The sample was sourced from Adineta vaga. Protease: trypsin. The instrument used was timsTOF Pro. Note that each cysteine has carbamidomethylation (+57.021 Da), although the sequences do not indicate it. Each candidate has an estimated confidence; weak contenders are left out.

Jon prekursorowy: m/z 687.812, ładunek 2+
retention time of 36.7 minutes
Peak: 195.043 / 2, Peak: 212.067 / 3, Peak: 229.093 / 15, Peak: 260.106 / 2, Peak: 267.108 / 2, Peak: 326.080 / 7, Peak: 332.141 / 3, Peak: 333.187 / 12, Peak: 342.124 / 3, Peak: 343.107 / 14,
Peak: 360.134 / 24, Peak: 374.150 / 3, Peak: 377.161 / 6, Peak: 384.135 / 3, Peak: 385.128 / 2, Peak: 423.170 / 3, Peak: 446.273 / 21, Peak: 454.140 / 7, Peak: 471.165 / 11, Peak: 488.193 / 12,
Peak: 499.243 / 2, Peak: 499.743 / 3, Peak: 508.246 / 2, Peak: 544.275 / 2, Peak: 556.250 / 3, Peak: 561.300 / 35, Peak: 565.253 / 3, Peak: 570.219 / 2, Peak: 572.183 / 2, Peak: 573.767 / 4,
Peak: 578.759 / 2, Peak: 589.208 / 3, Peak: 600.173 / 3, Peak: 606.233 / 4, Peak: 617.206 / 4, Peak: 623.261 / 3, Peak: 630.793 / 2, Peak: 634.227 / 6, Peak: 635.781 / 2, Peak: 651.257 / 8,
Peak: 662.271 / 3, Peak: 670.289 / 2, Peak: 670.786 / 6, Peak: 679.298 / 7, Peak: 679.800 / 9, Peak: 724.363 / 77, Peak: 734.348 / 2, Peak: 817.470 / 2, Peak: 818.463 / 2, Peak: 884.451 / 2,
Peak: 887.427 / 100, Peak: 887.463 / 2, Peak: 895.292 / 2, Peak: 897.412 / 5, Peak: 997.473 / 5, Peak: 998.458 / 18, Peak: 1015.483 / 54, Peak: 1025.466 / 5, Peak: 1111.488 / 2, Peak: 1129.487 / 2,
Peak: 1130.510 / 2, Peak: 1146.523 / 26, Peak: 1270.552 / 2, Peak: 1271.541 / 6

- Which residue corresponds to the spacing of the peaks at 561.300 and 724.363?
  Delta = 163.063; match: tyrosine (Y) (residue mass 163.063).

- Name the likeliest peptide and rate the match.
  {"NNMQYYDISAR": "very strong"}

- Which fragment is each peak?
  212.067 is b_2-NH3, 229.093 is b_2, 260.106 is int MQ, 332.141 is a_3, 333.187 is y_3, 342.124 is b_3-H2O, 343.107 is b_3-NH3, 360.134 is b_3, 374.150 is int NMQ, 423.170 is int MQY, 446.273 is y_4, 471.165 is b_4-NH3, 488.193 is b_4, 499.243 is y_8-H2O 2+, 508.246 is y_8 2+, 544.275 is y_5-NH3, 561.300 is y_5, 565.253 is y_9-NH3 2+, 570.219 is int QYYD, 573.767 is y_9 2+, 623.261 is a_5, 630.793 is y_10 2+, 634.227 is b_5-NH3, 651.257 is b_5, 679.298 is prec-NH3 2+, 679.800 is prec-NH3 2+ M+1, 724.363 is y_6, 887.427 is y_7, 997.473 is y_8-H2O, 998.458 is y_8-NH3, 1015.483 is y_8, 1146.523 is y_9

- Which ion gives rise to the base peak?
  m/z 887.427 = y_7; the last 7 residues (YYDISAR), charge 1+.